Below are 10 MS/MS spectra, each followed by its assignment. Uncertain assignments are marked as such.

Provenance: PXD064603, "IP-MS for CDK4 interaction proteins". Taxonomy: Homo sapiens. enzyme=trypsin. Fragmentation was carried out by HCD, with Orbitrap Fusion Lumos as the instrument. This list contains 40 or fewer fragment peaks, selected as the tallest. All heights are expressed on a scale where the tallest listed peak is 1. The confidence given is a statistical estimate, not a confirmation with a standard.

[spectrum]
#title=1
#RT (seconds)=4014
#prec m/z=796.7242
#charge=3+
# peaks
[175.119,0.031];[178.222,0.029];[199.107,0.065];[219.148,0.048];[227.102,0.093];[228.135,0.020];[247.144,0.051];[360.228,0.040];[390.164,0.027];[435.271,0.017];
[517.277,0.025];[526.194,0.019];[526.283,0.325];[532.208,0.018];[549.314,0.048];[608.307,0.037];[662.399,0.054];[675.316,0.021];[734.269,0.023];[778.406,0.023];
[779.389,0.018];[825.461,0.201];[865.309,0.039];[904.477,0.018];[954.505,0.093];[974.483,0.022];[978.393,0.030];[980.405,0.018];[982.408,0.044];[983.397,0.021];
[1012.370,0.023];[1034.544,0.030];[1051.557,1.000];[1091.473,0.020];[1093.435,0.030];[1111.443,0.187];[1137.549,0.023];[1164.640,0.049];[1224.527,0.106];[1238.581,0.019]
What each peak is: -
Proposed peptides: no reliable match
Precursor neutral mass: 2387.151 Da

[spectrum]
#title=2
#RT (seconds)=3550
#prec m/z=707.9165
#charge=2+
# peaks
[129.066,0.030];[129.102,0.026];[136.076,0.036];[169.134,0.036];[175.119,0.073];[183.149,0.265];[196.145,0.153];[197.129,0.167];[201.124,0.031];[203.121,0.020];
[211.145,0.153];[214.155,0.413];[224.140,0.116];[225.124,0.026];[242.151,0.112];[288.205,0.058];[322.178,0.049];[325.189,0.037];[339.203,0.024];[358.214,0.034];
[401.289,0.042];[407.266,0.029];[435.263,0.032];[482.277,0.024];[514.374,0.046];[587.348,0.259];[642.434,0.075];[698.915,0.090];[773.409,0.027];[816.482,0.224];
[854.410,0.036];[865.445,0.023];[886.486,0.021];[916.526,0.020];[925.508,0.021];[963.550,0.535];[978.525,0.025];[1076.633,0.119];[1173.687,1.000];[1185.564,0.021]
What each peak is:
mz,ion
175.119,y(1)
288.205,y(2)
401.289,y(3)
514.374,y(4)
642.434,y(5)
816.482,y(6)
963.550,y(7)
482.277,y(7)²⁺
1076.633,y(8)
1173.687,y(9)
587.348,y(9)²⁺
242.151,b(2)
339.203,b(3)
773.409,b(6)
224.140,b(2)-H2O
225.124,b(2)-NH3
322.178,b(3)-NH3
435.263,b(4)-NH3
214.155,a(2)
698.915,p-H2O²⁺
183.149,internal LP-CO
211.145,internal LP
358.214,internal PIF
Proposed peptides:
- QLPIFC[+71.0371]QLILR | 90%
Precursor mass error: +1.3 ppm | Precursor neutral mass: 1413.818 Da | Residues whose order the peaks leave open: Q1-L2

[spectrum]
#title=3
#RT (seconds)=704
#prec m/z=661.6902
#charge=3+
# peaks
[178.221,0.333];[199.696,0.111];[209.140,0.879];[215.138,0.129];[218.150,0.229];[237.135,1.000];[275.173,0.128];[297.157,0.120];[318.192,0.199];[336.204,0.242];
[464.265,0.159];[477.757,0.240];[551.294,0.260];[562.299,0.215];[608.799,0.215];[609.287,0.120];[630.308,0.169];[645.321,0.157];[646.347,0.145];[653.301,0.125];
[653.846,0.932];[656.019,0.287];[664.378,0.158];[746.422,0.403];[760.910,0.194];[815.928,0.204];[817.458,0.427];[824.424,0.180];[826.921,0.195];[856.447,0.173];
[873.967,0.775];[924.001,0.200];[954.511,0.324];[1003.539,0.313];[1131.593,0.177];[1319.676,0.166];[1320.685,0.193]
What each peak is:
mz,ion
218.150,y(2)
1003.539,y(8)
1131.593,y(9)
1319.676,y(11)
824.424,y(14)²⁺
873.967,y(15)²⁺
237.135,b(2)
336.204,b(3)
464.265,b(4)
551.294,b(5)
664.378,b(6)
826.921,b(14)²⁺
815.928,y(14)-NH3²⁺
318.192,b(3)-H2O
209.140,a(2)
656.019,p-NH3³⁺
215.138,internal TI
1320.685,y(11) iso1
Proposed peptides:
- HVVQSISTQQE[+57.0215]KETIAK | 30%
- HVVQSISTQQEKE[+57.0215]TIAK | 30%
- HVVQSISTQQEK[+57.0215]ETIAK | 10%
Same sequence; the site is what is uncertain.
Precursor neutral mass: 1982.049 Da

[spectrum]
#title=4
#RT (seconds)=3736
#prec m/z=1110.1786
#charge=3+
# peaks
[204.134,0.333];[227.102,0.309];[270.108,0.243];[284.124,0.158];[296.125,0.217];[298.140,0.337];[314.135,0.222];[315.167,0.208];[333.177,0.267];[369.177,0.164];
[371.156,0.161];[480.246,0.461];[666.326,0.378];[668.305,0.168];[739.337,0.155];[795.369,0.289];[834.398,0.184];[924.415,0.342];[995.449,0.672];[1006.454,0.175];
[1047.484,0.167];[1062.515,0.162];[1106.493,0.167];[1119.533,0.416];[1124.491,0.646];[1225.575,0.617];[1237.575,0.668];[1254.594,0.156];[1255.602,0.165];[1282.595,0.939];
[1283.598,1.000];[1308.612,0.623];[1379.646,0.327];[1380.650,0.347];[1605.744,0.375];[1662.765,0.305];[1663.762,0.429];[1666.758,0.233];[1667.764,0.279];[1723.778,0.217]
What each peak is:
mz,ion
204.134,y(2)
333.177,y(3)
480.246,y(4)
666.326,y(5)
795.369,y(6)
924.415,y(7)
995.449,y(8)
1124.491,y(9)
1237.575,y(10)
1308.612,y(11)
1605.744,y(14)
1662.765,y(15)
834.398,b(7)
1006.454,b(8)
1119.533,b(9)
1282.595,b(10)
1379.646,b(11)
1666.758,b(14)
1723.778,b(15)
315.167,y(3)-H2O
314.135,b(3)-NH3
1254.594,a(10)
227.102,internal PE
284.124,internal GPE
298.140,internal PEA
369.177,internal PEAA
1255.602,a(10) iso1
1283.598,b(10) iso1
1380.650,b(11) iso1
1663.762,y(15) iso1
1667.764,b(14) iso1
Proposed peptides:
- KSDLFQDD[+57.0215]LYPDTAGPEAALEAEEWFEGK | 55%
- KSD[+57.0215]LFQDDLYPDTAGPEAALEAEEWFEGK | 5%
- KSDLFQD[+57.0215]DLYPDTAGPEAALEAEEWFEGK | 5%
Same sequence; the site is what is uncertain.
Precursor neutral mass: 3327.514 Da

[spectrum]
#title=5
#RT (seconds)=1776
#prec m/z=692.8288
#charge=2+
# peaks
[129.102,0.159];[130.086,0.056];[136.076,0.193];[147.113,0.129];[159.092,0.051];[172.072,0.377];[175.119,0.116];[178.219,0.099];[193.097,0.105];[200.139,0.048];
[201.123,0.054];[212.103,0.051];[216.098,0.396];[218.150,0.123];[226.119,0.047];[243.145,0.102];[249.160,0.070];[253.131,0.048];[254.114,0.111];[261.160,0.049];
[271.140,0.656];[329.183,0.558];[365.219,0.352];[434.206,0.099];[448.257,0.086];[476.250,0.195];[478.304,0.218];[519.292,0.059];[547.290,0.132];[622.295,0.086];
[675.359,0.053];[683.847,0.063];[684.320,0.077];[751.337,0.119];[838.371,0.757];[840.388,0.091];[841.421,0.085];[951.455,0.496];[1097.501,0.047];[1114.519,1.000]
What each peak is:
mz,ion
175.119,y(1)
622.295,y(4)
751.337,y(5)
838.371,y(6)
951.455,y(7)
1114.519,y(8)
172.072,b(2)
271.140,b(3)
434.206,b(4)
547.290,b(5)
1097.501,y(8)-NH3
253.131,b(3)-H2O
254.114,b(3)-NH3
243.145,a(3)
519.292,a(5)
684.320,p-NH3²⁺
201.123,internal IS
136.076,imm. Y
Proposed peptides:
- NGVYISEE[+57.0215]NFR | 70%
Precursor neutral mass: 1383.643 Da

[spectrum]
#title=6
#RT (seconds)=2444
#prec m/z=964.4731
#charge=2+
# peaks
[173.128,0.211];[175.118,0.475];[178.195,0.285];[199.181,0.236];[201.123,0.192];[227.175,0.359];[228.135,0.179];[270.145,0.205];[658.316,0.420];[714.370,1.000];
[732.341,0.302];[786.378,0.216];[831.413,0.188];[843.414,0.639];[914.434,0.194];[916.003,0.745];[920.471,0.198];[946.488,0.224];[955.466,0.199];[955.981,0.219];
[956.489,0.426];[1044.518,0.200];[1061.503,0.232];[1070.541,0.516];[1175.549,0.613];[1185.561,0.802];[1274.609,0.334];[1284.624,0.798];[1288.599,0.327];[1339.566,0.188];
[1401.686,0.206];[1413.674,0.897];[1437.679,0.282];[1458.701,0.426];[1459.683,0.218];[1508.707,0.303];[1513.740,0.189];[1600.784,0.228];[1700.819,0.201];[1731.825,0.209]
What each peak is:
mz,ion
175.118,y(1)
732.341,y(6)
831.413,y(7)
1044.518,y(9)
1288.599,y(11)
1401.686,y(12)
1458.701,y(13)
1731.825,y(15)
955.466,p-H2O²⁺
Proposed peptides:
- VPSWGLEDNVVC[+71.0371]SQPAR | 70%
Precursor neutral mass: 1926.932 Da

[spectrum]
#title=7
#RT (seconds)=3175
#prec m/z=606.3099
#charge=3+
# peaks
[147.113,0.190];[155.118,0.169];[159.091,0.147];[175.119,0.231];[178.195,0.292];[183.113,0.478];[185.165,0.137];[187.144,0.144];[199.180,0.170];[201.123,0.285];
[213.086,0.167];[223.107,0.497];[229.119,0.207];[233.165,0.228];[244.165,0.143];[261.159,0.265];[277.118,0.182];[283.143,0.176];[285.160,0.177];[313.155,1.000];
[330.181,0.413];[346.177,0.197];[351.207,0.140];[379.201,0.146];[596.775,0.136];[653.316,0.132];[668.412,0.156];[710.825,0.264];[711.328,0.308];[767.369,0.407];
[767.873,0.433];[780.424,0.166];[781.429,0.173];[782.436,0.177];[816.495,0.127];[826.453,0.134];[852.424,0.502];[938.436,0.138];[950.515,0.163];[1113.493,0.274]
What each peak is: -
Proposed peptides: unknown
Precursor neutral mass: 1815.908 Da

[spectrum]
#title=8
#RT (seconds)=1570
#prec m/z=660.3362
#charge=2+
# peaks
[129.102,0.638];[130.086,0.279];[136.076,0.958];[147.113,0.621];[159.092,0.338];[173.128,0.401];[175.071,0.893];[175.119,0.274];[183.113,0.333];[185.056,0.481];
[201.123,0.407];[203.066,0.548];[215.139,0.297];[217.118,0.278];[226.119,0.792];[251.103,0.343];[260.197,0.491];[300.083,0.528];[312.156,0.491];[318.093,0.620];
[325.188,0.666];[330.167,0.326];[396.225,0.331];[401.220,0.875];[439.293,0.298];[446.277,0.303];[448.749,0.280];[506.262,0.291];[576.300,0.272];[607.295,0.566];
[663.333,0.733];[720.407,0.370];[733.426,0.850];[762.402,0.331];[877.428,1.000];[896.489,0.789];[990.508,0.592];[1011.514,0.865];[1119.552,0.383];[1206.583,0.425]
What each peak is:
mz,ion
147.113,y(1)
576.300,y(5)
663.333,y(6)
762.402,y(7)
877.428,y(8)
990.508,y(9)
1119.552,y(10)
1206.583,y(11)
201.123,b(2)
330.167,b(3)
129.102,y(1)-H2O
130.086,y(1)-NH3
183.113,b(2)-H2O
312.156,b(3)-H2O
173.128,a(2)
Proposed peptides:
- LSEIDVSSE[+57.0215]GVK | 70%
Precursor neutral mass: 1318.658 Da

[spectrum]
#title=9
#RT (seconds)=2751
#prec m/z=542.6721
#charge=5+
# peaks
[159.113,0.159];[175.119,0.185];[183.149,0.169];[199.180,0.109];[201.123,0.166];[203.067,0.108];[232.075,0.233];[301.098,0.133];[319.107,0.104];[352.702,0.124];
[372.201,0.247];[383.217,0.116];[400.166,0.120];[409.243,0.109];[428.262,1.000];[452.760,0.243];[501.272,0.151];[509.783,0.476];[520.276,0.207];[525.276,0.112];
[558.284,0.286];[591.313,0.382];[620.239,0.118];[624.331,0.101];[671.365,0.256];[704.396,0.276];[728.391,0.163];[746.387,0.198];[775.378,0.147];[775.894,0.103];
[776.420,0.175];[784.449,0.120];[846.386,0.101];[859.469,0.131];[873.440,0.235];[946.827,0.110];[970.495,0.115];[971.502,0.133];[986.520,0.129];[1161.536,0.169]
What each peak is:
mz,ion
175.119,y(1)
383.217,y(3)
520.276,y(4)
591.313,y(5)
704.396,y(6)
352.702,y(6)²⁺
409.243,y(7)²⁺
452.760,y(8)²⁺
509.783,y(9)²⁺
232.075,b(2)
319.107,b(3)
620.239,b(6)
846.386,b(16)²⁺
501.272,y(9)-NH3²⁺
301.098,b(3)-H2O
400.166,b(4)-H2O
201.123,internal LS
203.067,internal SD
Proposed peptides:
- [+43.0058]-GMSVSDLADKLSTDDLNSLIAHAHR | 90%
Precursor mass error: +2.0 ppm | Precursor neutral mass: 2708.324 Da | Residues whose order the peaks leave open: G1-M2, V4-D6, L7-L16, A23-H24

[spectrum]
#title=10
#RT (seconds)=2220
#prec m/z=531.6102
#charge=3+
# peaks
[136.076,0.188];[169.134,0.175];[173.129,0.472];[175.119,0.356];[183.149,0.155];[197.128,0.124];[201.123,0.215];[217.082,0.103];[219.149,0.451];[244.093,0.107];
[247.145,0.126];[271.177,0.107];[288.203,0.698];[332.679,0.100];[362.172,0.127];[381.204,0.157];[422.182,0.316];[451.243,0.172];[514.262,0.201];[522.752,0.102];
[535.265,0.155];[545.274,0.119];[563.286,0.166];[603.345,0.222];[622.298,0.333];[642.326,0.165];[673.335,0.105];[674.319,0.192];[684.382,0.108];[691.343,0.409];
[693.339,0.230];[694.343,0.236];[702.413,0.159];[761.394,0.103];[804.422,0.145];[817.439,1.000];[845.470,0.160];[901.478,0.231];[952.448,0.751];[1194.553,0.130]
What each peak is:
mz,ion
563.286,y(5)
691.343,y(6)
804.422,y(7)
901.478,y(8)
451.243,y(8)²⁺
545.274,b(4)
674.319,b(11)²⁺
673.335,y(6)-H2O
Proposed peptides:
- C[+57.0215]KE[+14.0157]LFPIQMEGVK | 50%
- C[+57.0215]K[+14.0157]ELFPIQMEGVK | 35%
Same sequence; the site is what is uncertain.
Precursor neutral mass: 1591.809 Da